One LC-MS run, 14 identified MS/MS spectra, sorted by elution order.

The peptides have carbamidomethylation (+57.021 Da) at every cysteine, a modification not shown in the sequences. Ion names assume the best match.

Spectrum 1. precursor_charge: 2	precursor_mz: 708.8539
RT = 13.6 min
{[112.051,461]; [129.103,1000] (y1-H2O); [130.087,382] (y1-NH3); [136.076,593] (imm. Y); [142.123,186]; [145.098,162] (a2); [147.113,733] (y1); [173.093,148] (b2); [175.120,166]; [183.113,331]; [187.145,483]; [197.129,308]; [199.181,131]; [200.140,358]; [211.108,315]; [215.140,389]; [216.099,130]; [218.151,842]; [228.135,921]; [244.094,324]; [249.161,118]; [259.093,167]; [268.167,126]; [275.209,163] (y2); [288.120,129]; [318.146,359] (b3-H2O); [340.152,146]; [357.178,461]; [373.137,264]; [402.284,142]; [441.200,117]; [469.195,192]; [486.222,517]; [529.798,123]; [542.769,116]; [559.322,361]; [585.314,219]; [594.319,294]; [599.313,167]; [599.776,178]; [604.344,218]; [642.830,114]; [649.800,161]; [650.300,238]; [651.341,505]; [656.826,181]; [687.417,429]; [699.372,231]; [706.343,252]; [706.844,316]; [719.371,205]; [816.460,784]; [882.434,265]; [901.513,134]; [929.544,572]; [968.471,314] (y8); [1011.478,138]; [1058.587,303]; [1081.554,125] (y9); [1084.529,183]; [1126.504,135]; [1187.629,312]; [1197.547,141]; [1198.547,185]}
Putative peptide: ATYLTQEGYDKK
Chance of being right: 0.90
Molecular formula: C63H97N15O22 | Mass error: -0.0 ppm

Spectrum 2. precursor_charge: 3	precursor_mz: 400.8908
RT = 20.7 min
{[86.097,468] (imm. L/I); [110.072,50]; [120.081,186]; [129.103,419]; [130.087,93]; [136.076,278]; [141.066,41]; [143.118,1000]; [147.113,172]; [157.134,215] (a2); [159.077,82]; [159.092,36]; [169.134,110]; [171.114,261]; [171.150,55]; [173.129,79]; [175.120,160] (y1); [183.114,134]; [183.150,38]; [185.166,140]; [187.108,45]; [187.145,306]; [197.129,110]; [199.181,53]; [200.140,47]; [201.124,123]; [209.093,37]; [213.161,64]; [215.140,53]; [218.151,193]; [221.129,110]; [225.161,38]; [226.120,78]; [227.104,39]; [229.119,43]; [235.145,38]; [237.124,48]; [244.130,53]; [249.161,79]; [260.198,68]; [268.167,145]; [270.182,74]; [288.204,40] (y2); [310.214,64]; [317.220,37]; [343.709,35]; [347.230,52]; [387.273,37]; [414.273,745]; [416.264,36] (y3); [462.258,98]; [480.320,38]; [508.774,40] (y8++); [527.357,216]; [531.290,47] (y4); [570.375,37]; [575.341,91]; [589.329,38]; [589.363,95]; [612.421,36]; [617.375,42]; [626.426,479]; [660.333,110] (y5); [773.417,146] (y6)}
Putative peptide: AIDKLEDQIR
Chance of being right: 0.90
Molecular formula: C51H89N15O18 | Mass error: -0.4 ppm

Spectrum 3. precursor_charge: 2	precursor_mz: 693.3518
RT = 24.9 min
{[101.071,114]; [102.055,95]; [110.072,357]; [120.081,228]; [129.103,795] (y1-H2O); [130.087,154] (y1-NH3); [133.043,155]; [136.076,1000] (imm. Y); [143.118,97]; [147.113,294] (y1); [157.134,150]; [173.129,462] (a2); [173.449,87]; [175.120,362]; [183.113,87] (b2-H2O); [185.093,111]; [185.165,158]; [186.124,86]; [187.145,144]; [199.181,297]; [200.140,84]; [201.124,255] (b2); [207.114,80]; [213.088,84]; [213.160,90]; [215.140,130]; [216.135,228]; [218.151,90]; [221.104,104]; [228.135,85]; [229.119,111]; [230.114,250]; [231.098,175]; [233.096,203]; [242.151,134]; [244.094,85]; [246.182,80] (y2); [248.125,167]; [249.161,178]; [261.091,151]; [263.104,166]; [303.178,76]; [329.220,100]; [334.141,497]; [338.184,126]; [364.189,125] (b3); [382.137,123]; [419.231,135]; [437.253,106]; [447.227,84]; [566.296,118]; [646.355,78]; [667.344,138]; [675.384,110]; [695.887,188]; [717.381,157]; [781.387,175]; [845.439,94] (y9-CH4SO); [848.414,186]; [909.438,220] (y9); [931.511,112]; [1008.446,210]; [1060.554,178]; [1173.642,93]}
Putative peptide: SIYLSSTM[+15.9949]SPGVK
Chance of being right: 0.90
Molecular formula: C60H100N14O21S | Mass error: -1.3 ppm

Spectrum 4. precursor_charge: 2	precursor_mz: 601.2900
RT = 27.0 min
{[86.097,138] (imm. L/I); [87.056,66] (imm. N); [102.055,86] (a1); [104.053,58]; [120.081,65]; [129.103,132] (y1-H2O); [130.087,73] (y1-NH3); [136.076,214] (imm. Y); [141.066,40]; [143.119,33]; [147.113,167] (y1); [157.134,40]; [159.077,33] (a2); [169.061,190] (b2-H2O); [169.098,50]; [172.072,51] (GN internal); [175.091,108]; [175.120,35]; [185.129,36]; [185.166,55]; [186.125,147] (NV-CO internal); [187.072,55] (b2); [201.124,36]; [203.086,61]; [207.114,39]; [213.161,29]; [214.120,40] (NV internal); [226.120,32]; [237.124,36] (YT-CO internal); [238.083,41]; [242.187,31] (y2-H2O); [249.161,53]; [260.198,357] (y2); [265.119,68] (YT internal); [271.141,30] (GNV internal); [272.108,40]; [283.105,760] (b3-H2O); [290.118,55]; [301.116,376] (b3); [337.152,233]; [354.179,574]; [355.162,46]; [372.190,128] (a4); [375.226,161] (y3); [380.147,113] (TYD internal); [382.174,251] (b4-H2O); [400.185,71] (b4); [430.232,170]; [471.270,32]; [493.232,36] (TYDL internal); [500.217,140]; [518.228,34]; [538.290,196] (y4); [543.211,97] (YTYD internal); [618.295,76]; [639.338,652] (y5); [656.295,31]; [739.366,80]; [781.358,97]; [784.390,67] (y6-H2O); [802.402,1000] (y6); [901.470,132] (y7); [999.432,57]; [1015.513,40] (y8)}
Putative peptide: EGNVYTYDLK
Chance of being right: 0.99
Molecular formula: C54H80N12O19 | Mass error: -0.7 ppm

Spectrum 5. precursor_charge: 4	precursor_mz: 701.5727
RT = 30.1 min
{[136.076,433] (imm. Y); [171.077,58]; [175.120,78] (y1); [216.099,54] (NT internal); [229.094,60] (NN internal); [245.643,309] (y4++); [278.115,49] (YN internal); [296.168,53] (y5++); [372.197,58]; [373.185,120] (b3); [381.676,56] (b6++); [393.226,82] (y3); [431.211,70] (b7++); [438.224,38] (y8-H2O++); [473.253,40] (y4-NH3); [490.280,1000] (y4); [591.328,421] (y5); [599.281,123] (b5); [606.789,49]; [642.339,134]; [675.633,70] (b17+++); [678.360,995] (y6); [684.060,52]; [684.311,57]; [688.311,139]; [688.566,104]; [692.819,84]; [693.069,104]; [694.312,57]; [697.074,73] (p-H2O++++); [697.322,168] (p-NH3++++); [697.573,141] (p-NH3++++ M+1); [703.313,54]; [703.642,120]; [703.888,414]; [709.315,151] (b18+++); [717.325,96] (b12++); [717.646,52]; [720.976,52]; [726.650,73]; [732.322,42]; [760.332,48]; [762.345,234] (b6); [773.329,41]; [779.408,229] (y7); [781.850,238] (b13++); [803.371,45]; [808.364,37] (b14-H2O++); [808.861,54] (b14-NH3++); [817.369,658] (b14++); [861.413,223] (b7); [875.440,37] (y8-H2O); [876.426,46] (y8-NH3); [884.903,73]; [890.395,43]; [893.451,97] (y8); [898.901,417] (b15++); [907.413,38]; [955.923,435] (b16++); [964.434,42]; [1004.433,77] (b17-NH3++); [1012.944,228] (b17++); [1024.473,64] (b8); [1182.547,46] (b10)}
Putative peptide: TRDPEYVYGTHNEAYNNTSTPAFR
Chance of being right: 0.99
Molecular formula: C122H175N35O42 | Mass error: -0.6 ppm

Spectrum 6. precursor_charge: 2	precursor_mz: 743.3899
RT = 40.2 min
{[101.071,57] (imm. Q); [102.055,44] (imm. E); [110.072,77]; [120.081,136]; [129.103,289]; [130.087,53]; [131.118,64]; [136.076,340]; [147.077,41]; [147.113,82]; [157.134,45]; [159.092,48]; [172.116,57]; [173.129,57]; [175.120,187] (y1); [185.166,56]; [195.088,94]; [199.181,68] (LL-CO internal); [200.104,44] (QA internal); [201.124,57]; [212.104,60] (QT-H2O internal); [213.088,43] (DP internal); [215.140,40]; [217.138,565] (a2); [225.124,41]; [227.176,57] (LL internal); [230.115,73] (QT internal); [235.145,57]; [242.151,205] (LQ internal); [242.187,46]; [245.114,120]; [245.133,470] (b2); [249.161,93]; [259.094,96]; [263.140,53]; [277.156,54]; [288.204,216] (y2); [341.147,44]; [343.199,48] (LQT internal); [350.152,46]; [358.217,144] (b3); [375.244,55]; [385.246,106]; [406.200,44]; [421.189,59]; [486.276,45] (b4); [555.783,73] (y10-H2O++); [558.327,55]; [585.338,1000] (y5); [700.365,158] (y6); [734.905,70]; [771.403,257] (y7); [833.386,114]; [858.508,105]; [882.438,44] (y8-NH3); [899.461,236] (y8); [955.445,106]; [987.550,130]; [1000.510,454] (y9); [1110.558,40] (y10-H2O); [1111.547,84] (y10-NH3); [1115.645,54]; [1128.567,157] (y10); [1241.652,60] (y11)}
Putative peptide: MLLQTQADPAEIR
Chance of being right: 0.99
Molecular formula: C63H108N18O21S | Mass error: -0.3 ppm

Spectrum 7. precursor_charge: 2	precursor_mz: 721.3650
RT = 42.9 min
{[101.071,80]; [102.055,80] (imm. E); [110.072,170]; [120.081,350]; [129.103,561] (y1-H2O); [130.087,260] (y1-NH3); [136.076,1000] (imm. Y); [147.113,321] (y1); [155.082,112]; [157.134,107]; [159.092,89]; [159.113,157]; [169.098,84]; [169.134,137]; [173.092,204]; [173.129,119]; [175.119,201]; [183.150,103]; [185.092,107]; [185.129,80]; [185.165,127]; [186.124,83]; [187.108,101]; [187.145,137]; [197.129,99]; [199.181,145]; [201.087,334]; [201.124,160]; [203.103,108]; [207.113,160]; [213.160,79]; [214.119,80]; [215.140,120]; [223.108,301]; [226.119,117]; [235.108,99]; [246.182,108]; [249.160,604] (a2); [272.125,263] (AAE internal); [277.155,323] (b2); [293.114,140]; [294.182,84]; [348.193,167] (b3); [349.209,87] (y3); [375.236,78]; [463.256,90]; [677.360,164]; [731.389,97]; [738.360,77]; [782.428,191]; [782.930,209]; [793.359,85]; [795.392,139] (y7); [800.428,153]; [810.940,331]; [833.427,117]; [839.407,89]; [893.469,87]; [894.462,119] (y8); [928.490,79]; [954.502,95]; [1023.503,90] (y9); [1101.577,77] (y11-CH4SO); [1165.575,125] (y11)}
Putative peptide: LYAAEVAM[+15.9949]EVTTK
Chance of being right: 0.99
Molecular formula: C63H104N14O22S | Mass error: -1.1 ppm

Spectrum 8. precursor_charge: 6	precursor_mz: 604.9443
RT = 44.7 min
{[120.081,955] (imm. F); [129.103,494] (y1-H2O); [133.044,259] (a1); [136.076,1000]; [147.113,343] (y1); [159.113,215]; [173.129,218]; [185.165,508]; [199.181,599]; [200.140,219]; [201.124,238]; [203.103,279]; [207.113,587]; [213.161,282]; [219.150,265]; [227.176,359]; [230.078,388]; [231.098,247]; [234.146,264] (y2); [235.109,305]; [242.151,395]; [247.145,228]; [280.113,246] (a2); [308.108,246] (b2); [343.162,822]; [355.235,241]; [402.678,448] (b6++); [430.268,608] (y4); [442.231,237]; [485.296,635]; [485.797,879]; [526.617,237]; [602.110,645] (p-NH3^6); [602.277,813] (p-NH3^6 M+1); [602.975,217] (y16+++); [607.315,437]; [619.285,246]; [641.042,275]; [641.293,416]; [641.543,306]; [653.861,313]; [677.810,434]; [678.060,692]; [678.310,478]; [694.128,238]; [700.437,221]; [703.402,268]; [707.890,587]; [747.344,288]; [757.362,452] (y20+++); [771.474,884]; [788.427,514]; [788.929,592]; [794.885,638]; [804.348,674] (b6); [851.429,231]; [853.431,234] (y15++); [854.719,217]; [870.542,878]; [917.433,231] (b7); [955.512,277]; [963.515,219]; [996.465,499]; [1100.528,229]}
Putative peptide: CFRPENIFCMPDHNTPTHDQDKPIEDPVSK
Chance of being right: 0.90
Molecular formula: C155H234N44O51S3 | Mass error: -0.3 ppm

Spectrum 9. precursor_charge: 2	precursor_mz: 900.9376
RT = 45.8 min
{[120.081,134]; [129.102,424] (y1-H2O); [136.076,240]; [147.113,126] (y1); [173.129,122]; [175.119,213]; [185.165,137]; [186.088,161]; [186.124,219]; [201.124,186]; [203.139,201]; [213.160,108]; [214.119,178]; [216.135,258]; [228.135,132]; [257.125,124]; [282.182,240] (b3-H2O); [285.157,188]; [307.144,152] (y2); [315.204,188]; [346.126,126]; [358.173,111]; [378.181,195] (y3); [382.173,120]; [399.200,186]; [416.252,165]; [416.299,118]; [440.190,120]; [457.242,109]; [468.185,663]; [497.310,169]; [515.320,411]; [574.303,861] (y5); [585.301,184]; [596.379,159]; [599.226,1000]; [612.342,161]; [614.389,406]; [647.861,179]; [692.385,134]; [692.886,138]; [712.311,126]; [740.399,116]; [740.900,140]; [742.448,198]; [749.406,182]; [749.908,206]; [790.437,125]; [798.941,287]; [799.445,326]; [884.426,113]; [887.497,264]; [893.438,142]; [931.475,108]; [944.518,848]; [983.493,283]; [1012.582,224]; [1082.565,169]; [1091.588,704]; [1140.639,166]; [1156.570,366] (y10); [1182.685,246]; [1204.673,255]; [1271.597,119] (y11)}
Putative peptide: VSLTEDPENEIPVACK
Chance of being right: 0.90
Molecular formula: C76H125N19O29S | Mass error: -0.3 ppm

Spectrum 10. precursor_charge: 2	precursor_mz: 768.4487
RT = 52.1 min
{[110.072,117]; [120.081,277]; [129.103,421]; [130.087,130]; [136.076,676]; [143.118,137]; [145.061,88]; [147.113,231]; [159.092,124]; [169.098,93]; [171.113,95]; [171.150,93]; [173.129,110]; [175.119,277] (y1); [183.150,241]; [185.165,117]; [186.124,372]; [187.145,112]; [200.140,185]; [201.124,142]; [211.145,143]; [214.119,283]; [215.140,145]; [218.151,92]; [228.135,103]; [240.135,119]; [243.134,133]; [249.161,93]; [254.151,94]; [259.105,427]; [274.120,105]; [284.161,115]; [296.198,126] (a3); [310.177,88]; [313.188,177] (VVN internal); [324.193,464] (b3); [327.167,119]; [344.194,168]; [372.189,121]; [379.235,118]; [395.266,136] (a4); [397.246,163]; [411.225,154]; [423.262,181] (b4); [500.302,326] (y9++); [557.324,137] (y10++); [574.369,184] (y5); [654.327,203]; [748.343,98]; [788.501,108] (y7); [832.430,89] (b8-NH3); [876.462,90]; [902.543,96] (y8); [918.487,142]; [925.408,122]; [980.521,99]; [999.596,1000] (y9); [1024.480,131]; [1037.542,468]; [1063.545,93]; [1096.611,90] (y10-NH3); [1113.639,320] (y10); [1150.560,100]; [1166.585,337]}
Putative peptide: [-17.0265]-QIVVNPNTIASIKR
Chance of being right: 0.99
Molecular formula: C68H118N20O20 | Mass error: -0.2 ppm
Likely co-fragmented peptide: SGNIEGGGVLGWTYK (2+), giving b2 145.06, y1 147.11, b3 259.11, y2 310.18, b4 372.19, y3 411.23, y5 654.33, y9 980.52, y10 1037.54, y11 1166.59

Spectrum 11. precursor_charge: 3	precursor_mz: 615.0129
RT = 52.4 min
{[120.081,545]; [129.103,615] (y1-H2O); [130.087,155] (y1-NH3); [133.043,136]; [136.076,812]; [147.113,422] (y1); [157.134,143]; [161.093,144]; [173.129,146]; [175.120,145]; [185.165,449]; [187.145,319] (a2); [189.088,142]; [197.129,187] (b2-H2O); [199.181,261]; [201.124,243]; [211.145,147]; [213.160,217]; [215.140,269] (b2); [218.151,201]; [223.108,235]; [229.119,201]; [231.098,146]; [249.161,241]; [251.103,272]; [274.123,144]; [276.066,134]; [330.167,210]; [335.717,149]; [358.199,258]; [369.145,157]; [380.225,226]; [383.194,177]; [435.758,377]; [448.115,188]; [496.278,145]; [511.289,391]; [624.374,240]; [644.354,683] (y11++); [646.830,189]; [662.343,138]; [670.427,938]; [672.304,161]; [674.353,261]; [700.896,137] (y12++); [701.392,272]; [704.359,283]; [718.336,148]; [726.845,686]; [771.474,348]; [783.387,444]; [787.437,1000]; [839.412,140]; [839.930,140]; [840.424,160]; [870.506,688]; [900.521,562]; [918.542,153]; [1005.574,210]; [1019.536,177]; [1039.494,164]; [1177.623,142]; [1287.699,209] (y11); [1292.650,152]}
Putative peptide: ITEVIPVDLAIEQM[+15.9949]KK
Chance of being right: 0.90
Molecular formula: C82H143N19O26S | Mass error: -0.2 ppm

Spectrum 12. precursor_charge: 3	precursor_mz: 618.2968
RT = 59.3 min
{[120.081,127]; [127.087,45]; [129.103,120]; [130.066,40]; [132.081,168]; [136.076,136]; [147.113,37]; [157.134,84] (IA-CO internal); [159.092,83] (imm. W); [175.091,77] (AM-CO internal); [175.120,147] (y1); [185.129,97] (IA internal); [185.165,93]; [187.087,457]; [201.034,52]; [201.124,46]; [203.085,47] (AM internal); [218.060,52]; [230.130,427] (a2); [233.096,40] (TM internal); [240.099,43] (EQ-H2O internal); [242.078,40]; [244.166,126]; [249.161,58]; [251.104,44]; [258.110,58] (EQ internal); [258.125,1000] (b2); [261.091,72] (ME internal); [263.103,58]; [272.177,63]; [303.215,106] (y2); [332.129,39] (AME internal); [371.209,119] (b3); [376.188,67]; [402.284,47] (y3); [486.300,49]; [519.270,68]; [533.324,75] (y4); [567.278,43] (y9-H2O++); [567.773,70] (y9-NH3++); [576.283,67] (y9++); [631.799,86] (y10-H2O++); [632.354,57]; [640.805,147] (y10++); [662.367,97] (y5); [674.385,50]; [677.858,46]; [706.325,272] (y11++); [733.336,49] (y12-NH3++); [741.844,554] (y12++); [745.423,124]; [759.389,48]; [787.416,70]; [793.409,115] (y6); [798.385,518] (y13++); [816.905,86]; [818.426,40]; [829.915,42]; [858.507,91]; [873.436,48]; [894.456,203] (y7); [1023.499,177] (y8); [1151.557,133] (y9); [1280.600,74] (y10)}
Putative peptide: AWIAMEQETMEMVKR
Chance of being right: 0.99
Molecular formula: C79H129N21O24S3 | Mass error: +0.2 ppm

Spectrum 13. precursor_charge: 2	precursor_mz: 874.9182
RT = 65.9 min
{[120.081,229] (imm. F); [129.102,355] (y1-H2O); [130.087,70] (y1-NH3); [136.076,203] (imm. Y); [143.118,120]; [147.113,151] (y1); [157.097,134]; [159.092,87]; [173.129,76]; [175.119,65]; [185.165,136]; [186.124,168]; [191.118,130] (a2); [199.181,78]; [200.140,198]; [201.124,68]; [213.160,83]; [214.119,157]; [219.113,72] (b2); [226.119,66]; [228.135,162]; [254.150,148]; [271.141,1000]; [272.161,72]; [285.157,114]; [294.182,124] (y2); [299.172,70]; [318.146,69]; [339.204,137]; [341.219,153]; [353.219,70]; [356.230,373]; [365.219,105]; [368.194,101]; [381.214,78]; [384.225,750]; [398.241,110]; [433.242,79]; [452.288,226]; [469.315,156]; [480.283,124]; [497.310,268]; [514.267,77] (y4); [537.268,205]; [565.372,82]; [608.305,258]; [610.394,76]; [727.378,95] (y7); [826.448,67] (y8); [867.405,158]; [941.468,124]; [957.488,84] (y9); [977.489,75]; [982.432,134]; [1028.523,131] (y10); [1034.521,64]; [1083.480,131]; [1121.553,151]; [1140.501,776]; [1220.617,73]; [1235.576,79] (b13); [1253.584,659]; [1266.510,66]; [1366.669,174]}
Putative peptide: AFTTDNAAMVAAAGYFK
Chance of being right: 0.90
Molecular formula: C79H117N19O24S | Mass error: -1.2 ppm
Likely co-fragmented peptide: GVNLILGTDCVAGDAFK (2+), giving b2 157.10, b3 271.14, y3 365.22, b4 384.23, b5 497.31, y5 537.27, y6 608.31, b6 610.39, y8 867.41, y9 982.43, y10 1083.48, y11 1140.50, y12 1253.58, y13 1366.67

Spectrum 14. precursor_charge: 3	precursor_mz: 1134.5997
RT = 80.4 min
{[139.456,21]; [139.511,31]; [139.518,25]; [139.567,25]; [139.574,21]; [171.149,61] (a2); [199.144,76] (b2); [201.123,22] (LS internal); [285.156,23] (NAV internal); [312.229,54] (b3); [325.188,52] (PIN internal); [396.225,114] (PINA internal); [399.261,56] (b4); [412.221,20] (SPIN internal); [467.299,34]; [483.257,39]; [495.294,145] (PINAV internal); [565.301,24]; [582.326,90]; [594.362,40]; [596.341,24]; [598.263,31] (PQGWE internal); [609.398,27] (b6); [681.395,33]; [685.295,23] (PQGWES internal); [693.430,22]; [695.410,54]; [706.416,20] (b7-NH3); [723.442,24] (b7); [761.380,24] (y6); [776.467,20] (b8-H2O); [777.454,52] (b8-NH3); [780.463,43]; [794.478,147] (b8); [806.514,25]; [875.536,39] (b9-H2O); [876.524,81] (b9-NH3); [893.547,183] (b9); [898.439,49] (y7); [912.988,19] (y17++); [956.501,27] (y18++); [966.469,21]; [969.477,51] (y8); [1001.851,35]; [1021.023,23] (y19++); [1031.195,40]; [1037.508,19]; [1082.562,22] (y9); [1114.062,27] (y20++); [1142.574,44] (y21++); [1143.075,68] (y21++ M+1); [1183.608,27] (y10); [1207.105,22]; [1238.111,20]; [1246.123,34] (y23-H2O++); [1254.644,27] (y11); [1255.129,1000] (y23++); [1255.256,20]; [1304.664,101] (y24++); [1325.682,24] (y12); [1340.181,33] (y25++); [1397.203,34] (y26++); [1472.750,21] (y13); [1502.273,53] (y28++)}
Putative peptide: VVLSPINAVPQGWESPLAAFAATLAHEQEVTR
Chance of being right: 0.99
Molecular formula: C154H241N41O46 | Mass error: -0.2 ppm

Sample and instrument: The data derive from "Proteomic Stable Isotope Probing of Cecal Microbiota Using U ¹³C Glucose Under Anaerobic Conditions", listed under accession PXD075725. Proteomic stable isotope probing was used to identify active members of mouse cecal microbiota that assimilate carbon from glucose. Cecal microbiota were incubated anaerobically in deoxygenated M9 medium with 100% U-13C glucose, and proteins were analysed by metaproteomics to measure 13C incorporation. Recorded for this sample: organism: mouse cecal microbiota; treatment: 100% U-13C glucose labelling; medium: deoxygenated M9 medium with 0.3 g/L sodium thioglycolate; setting: anaerobic incubation. The protease here was trypsin. Instrument and fragmentation method: Orbitrap Fusion Lumos, HCD.